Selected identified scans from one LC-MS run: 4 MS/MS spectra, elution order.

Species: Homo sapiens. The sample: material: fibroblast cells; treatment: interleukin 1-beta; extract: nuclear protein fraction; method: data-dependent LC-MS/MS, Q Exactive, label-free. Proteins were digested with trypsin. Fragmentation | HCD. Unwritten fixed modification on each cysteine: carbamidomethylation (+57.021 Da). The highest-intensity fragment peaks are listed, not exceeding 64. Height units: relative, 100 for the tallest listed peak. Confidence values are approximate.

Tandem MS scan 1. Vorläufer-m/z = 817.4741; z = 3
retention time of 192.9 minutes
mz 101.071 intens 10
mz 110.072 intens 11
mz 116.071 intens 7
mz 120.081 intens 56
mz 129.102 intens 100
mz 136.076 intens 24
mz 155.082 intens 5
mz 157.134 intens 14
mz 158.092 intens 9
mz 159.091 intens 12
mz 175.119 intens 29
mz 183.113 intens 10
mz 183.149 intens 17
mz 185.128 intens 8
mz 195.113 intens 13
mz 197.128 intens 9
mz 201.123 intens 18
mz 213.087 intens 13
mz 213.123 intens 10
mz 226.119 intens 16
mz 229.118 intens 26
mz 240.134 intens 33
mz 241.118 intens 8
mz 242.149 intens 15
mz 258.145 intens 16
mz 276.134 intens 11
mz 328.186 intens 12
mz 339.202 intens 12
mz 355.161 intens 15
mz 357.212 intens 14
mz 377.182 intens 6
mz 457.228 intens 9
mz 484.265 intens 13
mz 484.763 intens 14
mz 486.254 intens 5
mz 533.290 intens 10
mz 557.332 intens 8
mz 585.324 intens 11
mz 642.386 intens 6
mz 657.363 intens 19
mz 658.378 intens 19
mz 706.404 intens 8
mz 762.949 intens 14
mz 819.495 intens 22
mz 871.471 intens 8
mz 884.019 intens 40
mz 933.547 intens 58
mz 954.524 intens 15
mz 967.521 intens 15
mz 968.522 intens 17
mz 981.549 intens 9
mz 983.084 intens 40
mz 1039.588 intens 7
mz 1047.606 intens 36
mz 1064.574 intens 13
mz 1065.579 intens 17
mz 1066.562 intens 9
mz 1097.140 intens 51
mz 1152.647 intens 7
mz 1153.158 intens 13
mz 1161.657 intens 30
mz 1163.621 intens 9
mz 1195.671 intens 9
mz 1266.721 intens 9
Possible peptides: {"KEVEVVEIIQATIIRQNQALR": "very strong"}
Matched intensity: 54% | Protein: Major vault protein (MVP, Q14764) | Order not shown by the fragments: A11-L20
Interpreted peaks:
mz 101.071 intens 10 imm(Q)
mz 110.072 intens 11 none
mz 116.071 intens 7 none
mz 120.081 intens 56 none
mz 129.102 intens 100 none
mz 136.076 intens 24 none
mz 155.082 intens 5 none
mz 157.134 intens 14 internal AL-CO
mz 158.092 intens 9 y1-NH3
mz 159.091 intens 12 none
mz 175.119 intens 29 y1
mz 183.113 intens 10 none
mz 183.149 intens 17 none
mz 185.128 intens 8 internal AL
mz 195.113 intens 13 none
mz 197.128 intens 9 none
mz 201.123 intens 18 internal EV-CO
mz 213.087 intens 13 none
mz 213.123 intens 10 none
mz 226.119 intens 16 none
mz 229.118 intens 26 internal EV
mz 240.134 intens 33 b2-H2O
mz 241.118 intens 8 b2-NH3
mz 242.149 intens 15 internal IQ
mz 258.145 intens 16 b2
mz 276.134 intens 11 none
mz 328.186 intens 12 internal VEV
mz 339.202 intens 12 b3-H2O
mz 355.161 intens 15 none
mz 357.212 intens 14 b3
mz 377.182 intens 6 none
mz 457.228 intens 9 internal EVEV
mz 484.265 intens 13 none
mz 484.763 intens 14 none
mz 486.254 intens 5 b4
mz 533.290 intens 10 none
mz 557.332 intens 8 a5
mz 585.324 intens 11 b5
mz 642.386 intens 6 y11++
mz 657.363 intens 19 none
mz 658.378 intens 19 none
mz 706.404 intens 8 y12++
mz 762.949 intens 14 y13++
mz 819.495 intens 22 y14++
mz 871.471 intens 8 none
mz 884.019 intens 40 y15++
mz 933.547 intens 58 y16++
mz 954.524 intens 15 none
mz 967.521 intens 15 none
mz 968.522 intens 17 none
mz 981.549 intens 9 y8-NH3
mz 983.084 intens 40 y17++
mz 1039.588 intens 7 b9
mz 1047.606 intens 36 y18++
mz 1064.574 intens 13 none
mz 1065.579 intens 17 none
mz 1066.562 intens 9 none
mz 1097.140 intens 51 y19++
mz 1152.647 intens 7 y20-H2O++
mz 1153.158 intens 13 y20-NH3++
mz 1161.657 intens 30 y20++
mz 1163.621 intens 9 none
mz 1195.671 intens 9 none
mz 1266.721 intens 9 y11-NH3

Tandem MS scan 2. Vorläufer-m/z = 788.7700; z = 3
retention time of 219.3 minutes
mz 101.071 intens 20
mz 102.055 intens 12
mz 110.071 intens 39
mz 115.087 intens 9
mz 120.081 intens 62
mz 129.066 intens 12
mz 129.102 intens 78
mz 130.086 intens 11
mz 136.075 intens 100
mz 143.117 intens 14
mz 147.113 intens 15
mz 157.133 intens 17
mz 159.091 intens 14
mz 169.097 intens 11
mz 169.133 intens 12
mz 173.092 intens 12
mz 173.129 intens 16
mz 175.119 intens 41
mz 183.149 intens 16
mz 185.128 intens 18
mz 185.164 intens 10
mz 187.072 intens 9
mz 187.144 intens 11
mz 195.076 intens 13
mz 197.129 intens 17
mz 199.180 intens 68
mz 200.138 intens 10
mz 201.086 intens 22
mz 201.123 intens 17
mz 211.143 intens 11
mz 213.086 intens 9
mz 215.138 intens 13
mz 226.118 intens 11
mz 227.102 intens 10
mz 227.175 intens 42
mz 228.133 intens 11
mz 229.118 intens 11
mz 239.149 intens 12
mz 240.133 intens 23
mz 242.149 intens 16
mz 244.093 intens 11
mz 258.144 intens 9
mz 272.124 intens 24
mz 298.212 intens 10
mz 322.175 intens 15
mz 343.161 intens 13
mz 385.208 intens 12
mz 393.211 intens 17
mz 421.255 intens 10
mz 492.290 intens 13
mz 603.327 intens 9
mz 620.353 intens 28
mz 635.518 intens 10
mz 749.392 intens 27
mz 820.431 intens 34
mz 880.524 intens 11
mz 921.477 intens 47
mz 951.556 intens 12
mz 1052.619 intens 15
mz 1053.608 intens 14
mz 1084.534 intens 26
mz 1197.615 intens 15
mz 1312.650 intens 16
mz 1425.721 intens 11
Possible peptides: {"LLAEAALQKLDLYTAEQAFVR via the M+1 peak": "strong"}
Matched intensity: 59% | Protein: WD repeat-containing protein 35 (WDR35, Q9P2L0) | Order not shown by the fragments: E4-K9, F19-V20
Interpreted peaks:
mz 101.071 intens 20 imm(Q)
mz 102.055 intens 12 imm(E)
mz 110.071 intens 39 none
mz 115.087 intens 9 none
mz 120.081 intens 62 imm(F)
mz 129.066 intens 12 none
mz 129.102 intens 78 none
mz 130.086 intens 11 none
mz 136.075 intens 100 imm(Y)
mz 143.117 intens 14 none
mz 147.113 intens 15 none
mz 157.133 intens 17 internal LA-CO
mz 159.091 intens 14 none
mz 169.097 intens 11 none
mz 169.133 intens 12 none
mz 173.092 intens 12 internal TA
mz 173.129 intens 16 none
mz 175.119 intens 41 y1
mz 183.149 intens 16 none
mz 185.128 intens 18 internal LA
mz 185.164 intens 10 none
mz 187.072 intens 9 none
mz 187.144 intens 11 none
mz 195.076 intens 13 none
mz 197.129 intens 17 none
mz 199.180 intens 68 a2
mz 200.138 intens 10 none
mz 201.086 intens 22 internal AE
mz 201.123 intens 17 internal LD-CO
mz 211.143 intens 11 none
mz 213.086 intens 9 none
mz 215.138 intens 13 none
mz 226.118 intens 11 none
mz 227.102 intens 10 none
mz 227.175 intens 42 b2
mz 228.133 intens 11 none
mz 229.118 intens 11 internal LD
mz 239.149 intens 12 none
mz 240.133 intens 23 none
mz 242.149 intens 16 internal LQ
mz 244.093 intens 11 none
mz 258.144 intens 9 none
mz 272.124 intens 24 internal AEA
mz 298.212 intens 10 b3
mz 322.175 intens 15 none
mz 343.161 intens 13 internal AEAA
mz 385.208 intens 12 internal LAEA
mz 393.211 intens 17 none
mz 421.255 intens 10 y3
mz 492.290 intens 13 y4
mz 603.327 intens 9 y5-NH3
mz 620.353 intens 28 y5
mz 635.518 intens 10 none
mz 749.392 intens 27 y6
mz 820.431 intens 34 y7
mz 880.524 intens 11 none
mz 921.477 intens 47 y8
mz 951.556 intens 12 none
mz 1052.619 intens 15 none
mz 1053.608 intens 14 none
mz 1084.534 intens 26 y9
mz 1197.615 intens 15 y10
mz 1312.650 intens 16 y11
mz 1425.721 intens 11 y12

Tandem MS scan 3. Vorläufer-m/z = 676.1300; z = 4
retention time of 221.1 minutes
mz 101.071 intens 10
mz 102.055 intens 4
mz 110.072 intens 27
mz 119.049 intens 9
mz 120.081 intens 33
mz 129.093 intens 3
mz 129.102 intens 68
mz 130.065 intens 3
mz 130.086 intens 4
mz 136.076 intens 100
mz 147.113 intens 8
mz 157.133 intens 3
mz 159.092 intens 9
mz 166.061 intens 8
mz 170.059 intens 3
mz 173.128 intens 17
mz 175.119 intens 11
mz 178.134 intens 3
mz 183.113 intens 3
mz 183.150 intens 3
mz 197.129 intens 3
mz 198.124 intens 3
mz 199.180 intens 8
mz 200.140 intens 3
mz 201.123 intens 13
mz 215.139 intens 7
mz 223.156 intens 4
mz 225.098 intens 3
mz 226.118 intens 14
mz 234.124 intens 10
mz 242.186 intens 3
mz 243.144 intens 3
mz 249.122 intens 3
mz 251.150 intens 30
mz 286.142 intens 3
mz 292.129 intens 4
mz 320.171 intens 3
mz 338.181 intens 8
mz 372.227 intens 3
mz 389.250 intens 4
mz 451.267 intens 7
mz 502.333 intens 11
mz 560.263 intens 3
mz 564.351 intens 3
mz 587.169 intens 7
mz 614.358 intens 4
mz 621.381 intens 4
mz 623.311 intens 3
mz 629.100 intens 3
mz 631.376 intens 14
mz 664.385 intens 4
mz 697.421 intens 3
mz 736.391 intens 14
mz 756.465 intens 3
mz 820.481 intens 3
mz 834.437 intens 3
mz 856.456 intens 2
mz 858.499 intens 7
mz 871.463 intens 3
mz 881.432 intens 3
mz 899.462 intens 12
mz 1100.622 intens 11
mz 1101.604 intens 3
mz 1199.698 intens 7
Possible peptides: {"LHSLLGDYYQAIKVLENIELNKK": "very strong"}
Matched intensity: 71% | Protein: Eukaryotic translation initiation factor 3 subunit L (EIF3L, Q9Y262) | Order not shown by the fragments: L1-H2, G6-D7, A11-K13, L15-E16, N17-I18, N21-K22
Interpreted peaks:
mz 101.071 intens 10 imm(Q)
mz 102.055 intens 4 imm(E)
mz 110.072 intens 27 imm(H)
mz 119.049 intens 9 none
mz 120.081 intens 33 none
mz 129.093 intens 3 none
mz 129.102 intens 68 y1-H2O
mz 130.065 intens 3 none
mz 130.086 intens 4 y1-NH3
mz 136.076 intens 100 imm(Y)
mz 147.113 intens 8 y1
mz 157.133 intens 3 none
mz 159.092 intens 9 none
mz 166.061 intens 8 none
mz 170.059 intens 3 none
mz 173.128 intens 17 internal SL-CO
mz 175.119 intens 11 none
mz 178.134 intens 3 none
mz 183.113 intens 3 internal SL-H2O
mz 183.150 intens 3 none
mz 197.129 intens 3 none
mz 198.124 intens 3 none
mz 199.180 intens 8 none
mz 200.140 intens 3 none
mz 201.123 intens 13 internal SL
mz 215.139 intens 7 none
mz 223.156 intens 4 a2
mz 225.098 intens 3 internal HS
mz 226.118 intens 14 none
mz 234.124 intens 10 none
mz 242.186 intens 3 internal IK
mz 243.144 intens 3 internal NK
mz 249.122 intens 3 none
mz 251.150 intens 30 b2
mz 286.142 intens 3 internal LGD
mz 292.129 intens 4 internal YQ
mz 320.171 intens 3 b3-H2O
mz 338.181 intens 8 b3
mz 372.227 intens 3 y3-NH3
mz 389.250 intens 4 y3
mz 451.267 intens 7 b4
mz 502.333 intens 11 y4
mz 560.263 intens 3 none
mz 564.351 intens 3 b5
mz 587.169 intens 7 none
mz 614.358 intens 4 y5-NH3
mz 621.381 intens 4 none
mz 623.311 intens 3 none
mz 629.100 intens 3 none
mz 631.376 intens 14 y5
mz 664.385 intens 4 none
mz 697.421 intens 3 none
mz 736.391 intens 14 b7
mz 756.465 intens 3 y13++
mz 820.481 intens 3 y14++
mz 834.437 intens 3 none
mz 856.456 intens 2 none
mz 858.499 intens 7 y7
mz 871.463 intens 3 a8
mz 881.432 intens 3 none
mz 899.462 intens 12 b8
mz 1100.622 intens 11 y9
mz 1101.604 intens 3 none
mz 1199.698 intens 7 y10

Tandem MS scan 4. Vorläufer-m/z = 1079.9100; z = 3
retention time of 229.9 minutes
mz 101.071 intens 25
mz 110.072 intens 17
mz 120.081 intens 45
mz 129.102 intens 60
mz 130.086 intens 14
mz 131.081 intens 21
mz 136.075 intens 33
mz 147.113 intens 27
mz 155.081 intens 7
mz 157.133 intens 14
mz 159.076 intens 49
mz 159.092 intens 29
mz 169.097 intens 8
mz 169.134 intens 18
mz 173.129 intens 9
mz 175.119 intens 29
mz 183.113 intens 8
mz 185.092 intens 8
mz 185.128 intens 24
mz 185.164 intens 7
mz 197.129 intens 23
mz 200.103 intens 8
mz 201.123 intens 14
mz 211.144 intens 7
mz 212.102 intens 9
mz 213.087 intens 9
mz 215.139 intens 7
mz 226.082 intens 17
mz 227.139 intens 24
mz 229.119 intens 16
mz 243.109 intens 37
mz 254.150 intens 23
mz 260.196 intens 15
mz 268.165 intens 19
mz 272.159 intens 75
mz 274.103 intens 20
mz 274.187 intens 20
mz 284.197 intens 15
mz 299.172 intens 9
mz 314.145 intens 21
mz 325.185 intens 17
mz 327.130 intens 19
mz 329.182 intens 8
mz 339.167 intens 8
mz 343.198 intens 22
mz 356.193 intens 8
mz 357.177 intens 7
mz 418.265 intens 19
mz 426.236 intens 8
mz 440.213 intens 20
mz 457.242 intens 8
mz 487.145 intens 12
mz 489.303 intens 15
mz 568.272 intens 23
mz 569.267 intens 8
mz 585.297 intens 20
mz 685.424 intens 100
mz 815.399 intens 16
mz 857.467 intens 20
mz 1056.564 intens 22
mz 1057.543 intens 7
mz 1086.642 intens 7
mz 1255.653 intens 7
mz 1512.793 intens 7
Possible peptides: {"SALANQIDWTEIGLIVKEAQAQGDPVASAIK via the M+1 peak": "strong"}
Matched intensity: 72% | Protein: Ribosome quality control complex subunit NEMF (NEMF, O60524) | Order not shown by the fragments: S1-A2, I7-E18, A19-Q20, A21-Q22, G23-D24, P25-V26, S28-A29
Interpreted peaks:
mz 101.071 intens 25 imm(Q)
mz 110.072 intens 17 none
mz 120.081 intens 45 none
mz 129.102 intens 60 y1-H2O
mz 130.086 intens 14 y1-NH3
mz 131.081 intens 21 a2
mz 136.075 intens 33 none
mz 147.113 intens 27 y1
mz 155.081 intens 7 none
mz 157.133 intens 14 internal AL-CO
mz 159.076 intens 49 b2
mz 159.092 intens 29 imm(W)
mz 169.097 intens 8 none
mz 169.134 intens 18 internal PV-CO
mz 173.129 intens 9 none
mz 175.119 intens 29 none
mz 183.113 intens 8 none
mz 185.092 intens 8 internal DP-CO
mz 185.128 intens 24 internal AL
mz 185.164 intens 7 none
mz 197.129 intens 23 internal PV
mz 200.103 intens 8 internal AQ
mz 201.123 intens 14 y4-NH3++
mz 211.144 intens 7 none
mz 212.102 intens 9 none
mz 213.087 intens 9 internal DP
mz 215.139 intens 7 none
mz 226.082 intens 17 none
mz 227.139 intens 24 none
mz 229.119 intens 16 internal ID
mz 243.109 intens 37 internal NQ
mz 254.150 intens 23 b3-H2O
mz 260.196 intens 15 y2
mz 268.165 intens 19 internal PVA
mz 272.159 intens 75 b3
mz 274.103 intens 20 none
mz 274.187 intens 20 none
mz 284.197 intens 15 internal IGL
mz 299.172 intens 9 internal LAN
mz 314.145 intens 21 internal ANQ
mz 325.185 intens 17 b4-H2O
mz 327.130 intens 19 none
mz 329.182 intens 8 internal KEA
mz 339.167 intens 8 none
mz 343.198 intens 22 b4
mz 356.193 intens 8 internal NQI
mz 357.177 intens 7 internal QID
mz 418.265 intens 19 y4
mz 426.236 intens 8 internal PVASA
mz 440.213 intens 20 b5-NH3
mz 457.242 intens 8 b5
mz 487.145 intens 12 none
mz 489.303 intens 15 y5
mz 568.272 intens 23 b6-NH3
mz 569.267 intens 8 none
mz 585.297 intens 20 b6
mz 685.424 intens 100 y7
mz 815.399 intens 16 none
mz 857.467 intens 20 y9
mz 1056.564 intens 22 y11
mz 1057.543 intens 7 none
mz 1086.642 intens 7 none
mz 1255.653 intens 7 y13
mz 1512.793 intens 7 none